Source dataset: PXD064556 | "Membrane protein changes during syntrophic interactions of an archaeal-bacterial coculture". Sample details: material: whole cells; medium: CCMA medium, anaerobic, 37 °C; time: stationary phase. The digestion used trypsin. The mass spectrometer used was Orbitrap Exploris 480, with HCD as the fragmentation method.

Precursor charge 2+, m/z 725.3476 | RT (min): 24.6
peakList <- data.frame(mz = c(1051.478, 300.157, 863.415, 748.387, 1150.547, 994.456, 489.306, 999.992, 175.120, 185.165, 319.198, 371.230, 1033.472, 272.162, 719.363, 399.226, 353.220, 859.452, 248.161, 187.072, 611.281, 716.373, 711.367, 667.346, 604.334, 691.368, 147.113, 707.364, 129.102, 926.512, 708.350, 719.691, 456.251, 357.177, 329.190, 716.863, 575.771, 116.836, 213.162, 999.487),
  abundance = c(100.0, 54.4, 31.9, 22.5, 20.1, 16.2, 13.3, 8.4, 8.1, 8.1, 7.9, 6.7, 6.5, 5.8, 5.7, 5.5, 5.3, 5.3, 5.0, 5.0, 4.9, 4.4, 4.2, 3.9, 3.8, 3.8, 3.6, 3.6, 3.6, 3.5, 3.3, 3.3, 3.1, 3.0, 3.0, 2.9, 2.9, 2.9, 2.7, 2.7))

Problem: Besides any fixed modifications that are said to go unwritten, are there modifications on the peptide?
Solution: No modification to report.

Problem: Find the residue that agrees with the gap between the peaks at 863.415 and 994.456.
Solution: A gap of 131.041 fits methionine (M), residue mass 131.040.

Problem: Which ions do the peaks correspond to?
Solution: 129.102 [y1-18] | 147.113 [y1] | 185.165 [internal LV-28] | 187.072 [b2] | 213.162 [internal LV] | 248.161 [y2] | 272.162 [a3] | 300.157 [b3] | 319.198 [y3] | 357.177 [internal DGLA] | 371.230 [a4] | 399.226 [b4] | 456.251 [b5] | 489.306 [y5] | 575.771 [y12(2+)] | 604.334 [y6] | 691.368 [y7] | 748.387 [y8] | 863.415 [y9] | 994.456 [y10] | 1033.472 [y11-18] | 1051.478 [y11] | 1150.547 [y12]

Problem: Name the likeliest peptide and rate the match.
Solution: ADLVGMDGSDGLATK [0.90]

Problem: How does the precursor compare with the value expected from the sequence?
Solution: Compared with the calculated m/z (725.3481), the error amounts to -0.7 ppm.

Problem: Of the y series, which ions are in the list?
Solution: y1, y2, y3, y5, y6, y7, y8, y9, y10, y11 and y12.

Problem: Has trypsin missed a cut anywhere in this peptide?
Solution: There are none.

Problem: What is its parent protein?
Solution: Transporter, putative (DVU_0766, Q72E13, Nitratidesulfovibrio vulgaris), residues 47 to 61.